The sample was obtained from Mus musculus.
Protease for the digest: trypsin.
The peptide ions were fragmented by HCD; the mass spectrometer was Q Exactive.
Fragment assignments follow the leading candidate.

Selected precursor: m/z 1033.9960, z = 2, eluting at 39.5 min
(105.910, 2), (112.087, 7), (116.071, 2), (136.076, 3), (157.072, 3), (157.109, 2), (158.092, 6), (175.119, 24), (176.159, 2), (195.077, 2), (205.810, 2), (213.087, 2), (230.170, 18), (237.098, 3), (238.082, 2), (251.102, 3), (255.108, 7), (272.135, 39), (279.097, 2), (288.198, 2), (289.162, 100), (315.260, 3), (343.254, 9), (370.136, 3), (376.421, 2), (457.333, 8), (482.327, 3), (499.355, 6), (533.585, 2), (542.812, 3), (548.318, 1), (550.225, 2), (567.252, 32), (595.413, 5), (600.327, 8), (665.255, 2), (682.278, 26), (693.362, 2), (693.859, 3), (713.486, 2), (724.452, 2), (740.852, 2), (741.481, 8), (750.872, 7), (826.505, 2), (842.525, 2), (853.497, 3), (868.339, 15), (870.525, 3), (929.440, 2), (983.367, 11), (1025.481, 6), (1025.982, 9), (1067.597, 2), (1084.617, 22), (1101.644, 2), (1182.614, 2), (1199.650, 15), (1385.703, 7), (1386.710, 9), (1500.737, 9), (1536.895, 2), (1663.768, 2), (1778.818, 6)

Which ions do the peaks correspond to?
175.12 = y1+ | 289.16 = y2+ | 567.25 = y4+ | 682.28 = y5+ | 868.34 = y7+ | 983.37 = y8+ | 343.25 = b1+ | 499.36 = b2+ | 741.48 = b4+ | 870.53 = b5+ | 1084.62 = b7+ | 542.81 = b7++ | 1199.65 = b8+ | 600.33 = b8++ | 1385.70 = b10+ | 693.36 = b10++ | 1500.74 = b11+ | 750.87 = b11++ | 1778.82 = b13+ | 157.11 = y1-H2O+ | 158.09 = y1-NH3+ | 272.14 = y2-NH3+ | 550.23 = y4-NH3+ | 665.26 = y5-NH3+ | 482.33 = b2-NH3+ | 595.41 = b3-NH3+ | 724.45 = b4-NH3+ | 853.50 = b5-NH3+ | 1067.60 = b7-NH3+ | 1182.61 = b8-NH3+ | 315.26 = a1+ | 713.49 = a4+ | 842.53 = a5+ | 1025.48 = p-NH3++ | 251.10 = internal-DY-CO | 279.10 = internal-DY | 112.09 = immonium R-NH3 | 136.08 = immonium Y | 230.17 = whole tag | 693.86 = b10++ M+1 | 1025.98 = p-NH3++ M+1 | 1386.71 = b10+ M+1

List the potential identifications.
[TMT6plex]-IRLEEVDDADDYDNR (prob. 0.99)

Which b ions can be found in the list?
b1, b2, b4, b5, b7, b8, b10, b11 and b13.